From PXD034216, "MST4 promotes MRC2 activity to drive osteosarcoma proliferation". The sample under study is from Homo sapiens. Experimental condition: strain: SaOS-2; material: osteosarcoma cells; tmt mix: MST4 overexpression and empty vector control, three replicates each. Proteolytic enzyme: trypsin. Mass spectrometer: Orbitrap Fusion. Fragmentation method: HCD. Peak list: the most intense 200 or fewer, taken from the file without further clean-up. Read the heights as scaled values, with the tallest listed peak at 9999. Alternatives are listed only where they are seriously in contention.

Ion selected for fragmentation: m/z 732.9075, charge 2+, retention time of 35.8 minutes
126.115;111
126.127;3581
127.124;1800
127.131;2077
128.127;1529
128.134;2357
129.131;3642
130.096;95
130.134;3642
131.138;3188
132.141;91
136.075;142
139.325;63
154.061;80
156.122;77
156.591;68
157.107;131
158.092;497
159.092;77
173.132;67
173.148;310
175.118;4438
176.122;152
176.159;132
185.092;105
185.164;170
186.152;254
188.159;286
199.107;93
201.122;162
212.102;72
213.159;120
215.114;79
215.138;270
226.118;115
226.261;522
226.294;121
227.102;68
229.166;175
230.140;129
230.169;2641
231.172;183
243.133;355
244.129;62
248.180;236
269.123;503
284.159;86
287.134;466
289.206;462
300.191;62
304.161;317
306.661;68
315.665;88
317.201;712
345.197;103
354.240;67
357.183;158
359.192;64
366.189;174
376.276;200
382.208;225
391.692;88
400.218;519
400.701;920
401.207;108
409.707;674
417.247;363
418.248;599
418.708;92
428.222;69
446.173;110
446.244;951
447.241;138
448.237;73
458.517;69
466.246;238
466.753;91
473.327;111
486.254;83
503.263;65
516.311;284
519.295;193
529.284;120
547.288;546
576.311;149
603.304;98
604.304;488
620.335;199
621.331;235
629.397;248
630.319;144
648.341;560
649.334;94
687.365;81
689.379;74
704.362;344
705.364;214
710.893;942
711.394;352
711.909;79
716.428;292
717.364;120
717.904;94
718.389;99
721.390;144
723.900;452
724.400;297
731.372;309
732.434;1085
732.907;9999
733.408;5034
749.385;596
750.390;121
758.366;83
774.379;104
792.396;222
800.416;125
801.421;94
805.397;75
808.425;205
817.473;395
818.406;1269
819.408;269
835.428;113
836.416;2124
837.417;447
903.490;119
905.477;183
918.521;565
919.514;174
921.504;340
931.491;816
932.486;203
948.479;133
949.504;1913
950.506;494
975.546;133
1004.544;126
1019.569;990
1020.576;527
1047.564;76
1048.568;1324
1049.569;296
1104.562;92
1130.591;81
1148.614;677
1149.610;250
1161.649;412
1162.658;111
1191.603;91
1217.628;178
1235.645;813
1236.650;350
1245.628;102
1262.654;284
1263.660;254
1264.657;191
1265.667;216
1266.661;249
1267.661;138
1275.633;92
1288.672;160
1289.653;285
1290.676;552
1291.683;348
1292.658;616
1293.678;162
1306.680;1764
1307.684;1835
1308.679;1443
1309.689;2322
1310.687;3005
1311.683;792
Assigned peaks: y1 175.12, y2 304.16, y3 417.25, y4 516.31, y5 629.40, y6 716.43, y7 817.47, y8 918.52, y9 1019.57, y10 1148.61, b1 317.20, b2 446.24, b3 547.29, b4 648.34, b5 749.39, b6 836.42, b7 949.50, b8 1048.57, b9 1161.65, y1-H2O 157.11, y1-NH3 158.09, y2-NH3 287.13, y3-NH3 400.22, y10-H2O 1130.59, b3-H2O 529.28, b6-H2O 818.41, b7-H2O 931.49, a1 289.21, a2 418.25, a3 519.30, a5 721.39, a6 808.43, a7 921.50, a8 1020.58, parent-H2O++ 723.90, parent++ 732.91, LV-CO internal 185.16, SL internal 201.12, LV internal 213.16, LE-CO internal 215.14, LE internal 243.13, SLV internal 300.19, tag ion 230.17, tag reporter 126.12, tag reporter 126.13, tag reporter 127.12, tag reporter 127.13, tag reporter 128.13, tag reporter 128.13, tag reporter 129.13, tag reporter 130.13, tag reporter 131.14, tag reporter M+1 132.14, y1 M+1 176.12, tag ion M+1 231.17, parent-H2O++ M+1 724.40, parent++ M+1 733.41, b5 M+1 750.39, b6-H2O M+1 819.41, b6 M+1 837.42, b7-H2O M+1 932.49, b7 M+1 950.51, b8 M+1 1049.57, y10 M+1 1149.61, b9 M+1 1162.66
Likeliest peptide: [+229.1629]-SETTTSLVLER 0.99
Mods: a TMT 6/10/11-plex tag on the N-terminus; Elemental formula: C59[13C]4H110N15[15N]O23; Theoretical neutral mass: 1463.8034 Da; Precursor mass error: -2.0 ppm; Source protein: Single-stranded DNA-binding protein, mitochondrial (SSBP1, Q04837); Protein positions: 18-28; Organism: Homo sapiens; Measured neutral mass: 1463.800 Da; Peptide ends: one end was not made by the enzyme